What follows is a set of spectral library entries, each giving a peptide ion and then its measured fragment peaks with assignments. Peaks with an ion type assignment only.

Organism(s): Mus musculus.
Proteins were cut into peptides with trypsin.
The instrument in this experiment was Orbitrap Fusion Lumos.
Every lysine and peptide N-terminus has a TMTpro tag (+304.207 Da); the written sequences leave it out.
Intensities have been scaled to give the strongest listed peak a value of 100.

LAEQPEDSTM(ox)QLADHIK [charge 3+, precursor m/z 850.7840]
110.071 : 20 H immonium
305.214 : 44 cleaved tag
342.129 : 21 int. PED
351.234 : 12 y(3)++
390.303 : 40 a(1)
418.298 : 99 b(1)
451.319 : 100 y(1)
489.335 : 22 b(2)
564.403 : 31 y(2)
618.377 : 33 b(3)
701.461 : 30 y(3)
718.441 : 7 a(4)
746.435 : 89 b(4)
816.483 : 17 y(4)
829.449 : 9 precursor-CH4SO+++
887.524 : 25 y(5)
972.522 : 7 b(6)
1087.557 : 19 b(7)
Confidence in the match: 0.99